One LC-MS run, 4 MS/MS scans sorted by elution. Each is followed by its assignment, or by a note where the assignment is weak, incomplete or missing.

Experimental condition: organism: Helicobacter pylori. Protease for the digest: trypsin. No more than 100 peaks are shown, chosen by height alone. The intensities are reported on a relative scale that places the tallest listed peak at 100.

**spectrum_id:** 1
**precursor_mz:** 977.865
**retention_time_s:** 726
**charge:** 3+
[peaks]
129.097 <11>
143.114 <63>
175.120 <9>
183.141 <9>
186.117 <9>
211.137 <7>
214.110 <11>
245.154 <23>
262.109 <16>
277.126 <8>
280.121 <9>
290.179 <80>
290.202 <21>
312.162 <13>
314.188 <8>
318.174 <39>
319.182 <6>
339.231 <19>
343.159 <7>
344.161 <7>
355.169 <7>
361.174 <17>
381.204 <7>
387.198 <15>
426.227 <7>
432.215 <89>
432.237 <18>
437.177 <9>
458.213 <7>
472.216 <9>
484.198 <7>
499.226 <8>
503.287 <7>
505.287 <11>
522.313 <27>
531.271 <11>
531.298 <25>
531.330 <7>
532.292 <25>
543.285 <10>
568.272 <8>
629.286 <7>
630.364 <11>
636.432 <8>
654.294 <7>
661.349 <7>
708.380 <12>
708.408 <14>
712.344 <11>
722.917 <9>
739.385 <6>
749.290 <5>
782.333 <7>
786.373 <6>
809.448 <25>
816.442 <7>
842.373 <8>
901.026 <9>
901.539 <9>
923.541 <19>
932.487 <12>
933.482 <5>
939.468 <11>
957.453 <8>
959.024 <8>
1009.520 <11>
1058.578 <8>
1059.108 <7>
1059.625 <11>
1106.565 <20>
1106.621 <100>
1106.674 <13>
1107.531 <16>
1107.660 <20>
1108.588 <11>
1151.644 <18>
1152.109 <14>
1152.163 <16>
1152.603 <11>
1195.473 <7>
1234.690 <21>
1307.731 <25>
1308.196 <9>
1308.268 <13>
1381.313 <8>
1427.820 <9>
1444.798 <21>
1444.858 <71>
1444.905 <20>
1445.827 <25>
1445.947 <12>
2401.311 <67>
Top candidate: (+57.02)-IFNVVGESIDNLEPLKPSLTWPIHR 0.65
Fragment matches: [(1106.621, "y9"), (432.215, "b3"), (290.179, "a2"), (1444.858, "y12"), (2401.311, "y21"), (143.114, "a1"), (318.174, "b2"), (522.313, "y4"), (809.448, "y6"), (531.298, "b4"), (1307.731, "y23++"), (1234.690, "y10"), (1151.644, "y20++"), (1152.163, "y20++ isotope"), (708.380, "y5"), (1009.520, "y8"), (505.287, "y8++"), (630.364, "b5"), (901.026, "y15++"), (901.539, "y15++ isotope"), (175.120, "y1"), (1427.820, "y12-NH3"), (722.917, "y12++"), (1058.578, "y18++"), (816.442, "b7"), (343.159, "int. IDN"), (319.182, "b2 isotope")]

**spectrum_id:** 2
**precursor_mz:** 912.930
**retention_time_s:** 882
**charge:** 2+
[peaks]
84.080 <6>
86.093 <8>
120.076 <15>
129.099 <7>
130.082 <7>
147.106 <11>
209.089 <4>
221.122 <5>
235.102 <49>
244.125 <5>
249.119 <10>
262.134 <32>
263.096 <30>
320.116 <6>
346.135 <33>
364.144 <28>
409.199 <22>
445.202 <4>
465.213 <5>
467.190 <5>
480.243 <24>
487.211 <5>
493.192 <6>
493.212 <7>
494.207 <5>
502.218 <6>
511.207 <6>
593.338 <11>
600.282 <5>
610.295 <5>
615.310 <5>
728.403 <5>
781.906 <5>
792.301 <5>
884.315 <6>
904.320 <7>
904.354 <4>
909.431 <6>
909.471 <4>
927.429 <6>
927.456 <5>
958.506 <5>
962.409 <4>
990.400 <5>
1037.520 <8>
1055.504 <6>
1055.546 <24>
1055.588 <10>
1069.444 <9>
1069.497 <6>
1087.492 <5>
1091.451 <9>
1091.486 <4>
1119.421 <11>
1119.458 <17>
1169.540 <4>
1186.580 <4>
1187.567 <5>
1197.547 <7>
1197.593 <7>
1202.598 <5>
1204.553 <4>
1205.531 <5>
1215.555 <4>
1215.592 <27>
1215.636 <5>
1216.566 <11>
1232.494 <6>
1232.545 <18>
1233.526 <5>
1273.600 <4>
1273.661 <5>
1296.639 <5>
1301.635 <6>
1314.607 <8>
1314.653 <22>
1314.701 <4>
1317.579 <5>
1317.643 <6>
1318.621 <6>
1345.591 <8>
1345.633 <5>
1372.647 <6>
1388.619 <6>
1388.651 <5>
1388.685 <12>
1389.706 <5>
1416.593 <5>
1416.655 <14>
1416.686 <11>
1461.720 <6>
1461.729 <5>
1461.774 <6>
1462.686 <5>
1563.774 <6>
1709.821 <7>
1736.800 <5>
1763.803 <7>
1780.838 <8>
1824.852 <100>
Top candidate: DFTFVC(+57.02)PTEIIAFDK and a sodium ion in place of a proton (+21.982 Da), position not fixed by the fragments 0.90
From protein: Alkyl hydroperoxide reductase C (ahpC, P21762)
Fragment matches: [(1824.852, "precursor"), (235.102, "a2"), (346.135, "b3-H2O"), (262.134, "y2"), (263.096, "b2"), (364.144, "b3"), (480.243, "y4"), (1055.546, "y9"), (1314.653, "y11"), (409.199, "y3"), (1232.545, "b10"), (1119.458, "b9"), (1416.655, "b12"), (593.338, "y5"), (1091.451, "a9"), (1345.591, "b11"), (1037.520, "y9-H2O"), (493.212, "b4-H2O"), (1197.547, "y10-H2O"), (1709.821, "y14"), (130.082, "y1-NH3"), (511.207, "b4"), (84.080, "K-NH3 immonium"), (1461.720, "y12"), (1563.774, "b13"), (1296.639, "y11-H2O"), (244.125, "y2-H2O"), (610.295, "b5"), (1388.651, "a12"), (958.506, "y8"), (494.207, "b4-H2O isotope"), (781.906, "y13++"), (1215.555, "y10"), (1204.553, "a10")]

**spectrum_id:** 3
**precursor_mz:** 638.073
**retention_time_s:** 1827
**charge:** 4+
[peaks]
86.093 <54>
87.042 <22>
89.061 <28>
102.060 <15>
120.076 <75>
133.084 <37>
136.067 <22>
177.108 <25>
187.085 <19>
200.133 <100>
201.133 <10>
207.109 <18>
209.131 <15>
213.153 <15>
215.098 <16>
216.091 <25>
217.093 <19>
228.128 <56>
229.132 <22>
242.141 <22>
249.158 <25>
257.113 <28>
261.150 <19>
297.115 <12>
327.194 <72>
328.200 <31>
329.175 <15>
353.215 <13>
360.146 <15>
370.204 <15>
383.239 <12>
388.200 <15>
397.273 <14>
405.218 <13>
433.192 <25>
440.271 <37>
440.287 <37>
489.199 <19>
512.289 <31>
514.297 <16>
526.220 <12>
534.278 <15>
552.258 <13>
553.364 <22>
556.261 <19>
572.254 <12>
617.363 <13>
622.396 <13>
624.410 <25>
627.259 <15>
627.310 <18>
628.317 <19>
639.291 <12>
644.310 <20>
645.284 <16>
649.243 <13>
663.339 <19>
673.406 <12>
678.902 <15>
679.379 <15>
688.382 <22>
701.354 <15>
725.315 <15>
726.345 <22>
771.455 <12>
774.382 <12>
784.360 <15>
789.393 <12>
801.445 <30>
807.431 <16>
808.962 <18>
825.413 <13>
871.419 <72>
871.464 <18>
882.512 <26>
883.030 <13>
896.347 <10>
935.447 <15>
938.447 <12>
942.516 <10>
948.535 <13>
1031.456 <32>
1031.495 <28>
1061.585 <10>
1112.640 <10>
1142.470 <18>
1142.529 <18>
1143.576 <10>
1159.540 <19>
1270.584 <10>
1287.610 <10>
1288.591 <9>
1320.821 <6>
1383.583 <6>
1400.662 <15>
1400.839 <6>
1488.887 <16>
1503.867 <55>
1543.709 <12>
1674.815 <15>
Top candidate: (+57.02)-GLVLIAFSQYLQQC(+57.02)PFDEHVK 0.75
Fragment matches: [(200.133, "a2"), (871.419, "y7"), (327.194, "b3"), (228.128, "b2"), (440.287, "b4"), (1031.456, "y8"), (512.289, "y4"), (328.200, "b3 isotope"), (624.410, "b6"), (229.132, "b2 isotope"), (553.364, "b5"), (644.310, "y10++"), (1159.540, "y9"), (489.199, "int. PFDE"), (627.310, "y5"), (1142.470, "y9-NH3"), (1400.662, "y11"), (370.204, "int. LQQ"), (725.315, "int. PFDEHV"), (1674.815, "y13-NH3"), (405.218, "int. QYL"), (383.239, "y3"), (771.455, "b7"), (774.382, "y6"), (201.133, "a2 isotope"), (1270.584, "y10-NH3"), (1287.610, "y10"), (1143.576, "b19-H2O++"), (1383.583, "y11-NH3")]

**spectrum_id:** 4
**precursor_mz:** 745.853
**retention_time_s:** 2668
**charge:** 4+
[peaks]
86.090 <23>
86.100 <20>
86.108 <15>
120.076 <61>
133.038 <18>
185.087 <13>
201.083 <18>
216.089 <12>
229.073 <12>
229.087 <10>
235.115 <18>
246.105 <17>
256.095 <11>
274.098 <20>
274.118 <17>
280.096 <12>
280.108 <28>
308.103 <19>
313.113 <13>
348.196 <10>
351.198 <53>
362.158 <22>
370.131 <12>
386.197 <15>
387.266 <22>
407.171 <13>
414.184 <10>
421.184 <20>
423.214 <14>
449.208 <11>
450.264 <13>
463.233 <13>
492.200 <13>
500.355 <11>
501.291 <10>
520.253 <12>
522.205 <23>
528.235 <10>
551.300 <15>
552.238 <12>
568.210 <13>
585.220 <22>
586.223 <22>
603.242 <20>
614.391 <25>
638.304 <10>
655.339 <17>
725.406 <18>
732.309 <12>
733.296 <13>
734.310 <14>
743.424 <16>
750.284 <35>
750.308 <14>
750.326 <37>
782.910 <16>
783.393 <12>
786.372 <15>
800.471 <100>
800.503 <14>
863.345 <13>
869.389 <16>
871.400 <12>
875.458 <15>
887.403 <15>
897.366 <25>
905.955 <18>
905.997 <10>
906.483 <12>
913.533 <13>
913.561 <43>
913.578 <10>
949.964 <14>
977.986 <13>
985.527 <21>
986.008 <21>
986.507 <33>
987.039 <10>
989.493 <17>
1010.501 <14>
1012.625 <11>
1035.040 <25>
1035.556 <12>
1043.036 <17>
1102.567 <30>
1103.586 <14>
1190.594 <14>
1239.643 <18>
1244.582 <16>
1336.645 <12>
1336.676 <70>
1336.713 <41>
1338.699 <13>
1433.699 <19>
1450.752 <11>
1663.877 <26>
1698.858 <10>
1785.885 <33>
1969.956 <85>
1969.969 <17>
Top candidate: (+57.02)-DTGGSQFFLC(+57.02)FVDLPHLDGEHTVFGK 0.35 or D(+57.02)TGGSQFFLC(+57.02)FVDLPHLDGEHTVFGK 0.30
The doubt is over which residue is modified.
Fragment matches for the first candidate: [(1336.676, "y12"), (351.198, "y3"), (986.507, "y17++ isotope"), (1102.567, "y10"), (1663.877, "y15"), (897.366, "b8"), (522.205, "int. C(+57.02)FVD"), (585.220, "b6-H2O"), (586.223, "b6-NH3"), (986.008, "y17++"), (603.242, "b6"), (86.100, "L/I immonium"), (274.098, "b2"), (1239.643, "y11"), (905.955, "y16++"), (725.406, "y13++"), (246.105, "a2"), (989.493, "y9"), (869.389, "a8"), (782.910, "y14++"), (1244.582, "y21-H2O++"), (551.300, "y5"), (750.308, "b7"), (1010.501, "b9"), (1103.586, "y10 isotope"), (733.296, "b7-NH3"), (313.113, "b3-H2O"), (450.264, "y4"), (463.233, "int. DLPH"), (520.253, "int. PHLDG"), (370.131, "b4-H2O"), (732.309, "b7-H2O"), (256.095, "b2-H2O"), (348.196, "int. TVF")]